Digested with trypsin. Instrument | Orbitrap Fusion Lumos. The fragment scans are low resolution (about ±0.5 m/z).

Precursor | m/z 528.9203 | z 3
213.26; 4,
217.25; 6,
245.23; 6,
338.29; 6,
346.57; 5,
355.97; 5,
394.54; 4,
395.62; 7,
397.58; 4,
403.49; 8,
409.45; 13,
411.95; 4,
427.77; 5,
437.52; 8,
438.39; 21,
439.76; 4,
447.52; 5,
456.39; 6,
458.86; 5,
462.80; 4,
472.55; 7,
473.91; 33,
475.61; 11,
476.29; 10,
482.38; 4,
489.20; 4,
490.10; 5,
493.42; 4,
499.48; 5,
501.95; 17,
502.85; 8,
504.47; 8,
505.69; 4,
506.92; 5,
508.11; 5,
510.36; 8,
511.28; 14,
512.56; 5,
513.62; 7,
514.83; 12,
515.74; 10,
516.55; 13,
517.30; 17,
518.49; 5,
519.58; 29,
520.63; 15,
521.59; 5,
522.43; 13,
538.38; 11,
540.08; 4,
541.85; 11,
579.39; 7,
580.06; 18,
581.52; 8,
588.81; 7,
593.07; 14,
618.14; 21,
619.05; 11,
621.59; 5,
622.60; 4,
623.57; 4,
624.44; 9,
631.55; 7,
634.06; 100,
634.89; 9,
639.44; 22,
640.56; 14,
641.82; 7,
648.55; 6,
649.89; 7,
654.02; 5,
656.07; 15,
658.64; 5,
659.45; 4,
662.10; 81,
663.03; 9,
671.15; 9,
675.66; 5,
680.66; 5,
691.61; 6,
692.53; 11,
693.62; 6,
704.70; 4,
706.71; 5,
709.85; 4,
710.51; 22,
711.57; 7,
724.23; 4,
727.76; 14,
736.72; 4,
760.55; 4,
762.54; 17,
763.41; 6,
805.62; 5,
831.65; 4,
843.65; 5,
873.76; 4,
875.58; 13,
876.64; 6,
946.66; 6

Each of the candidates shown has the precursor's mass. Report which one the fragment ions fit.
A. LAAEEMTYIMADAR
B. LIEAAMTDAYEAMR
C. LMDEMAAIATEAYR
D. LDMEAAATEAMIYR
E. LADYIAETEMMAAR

Candidate C.

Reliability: 99%
Fragment annotation: 662.10 y12-H2O++; 473.91 b9++; 710.51 y6; 639.44 y5; 438.39 b8++; 580.06 b11-H2O++; 762.54 b7; 409.45 y3; 875.58 b8; 538.38 y4; 671.15 y12++; 624.44 b12++; 711.57 y6 isotope; 763.41 b7 isotope; 245.23 b2; 217.25 a2; 338.29 y2; 946.66 b9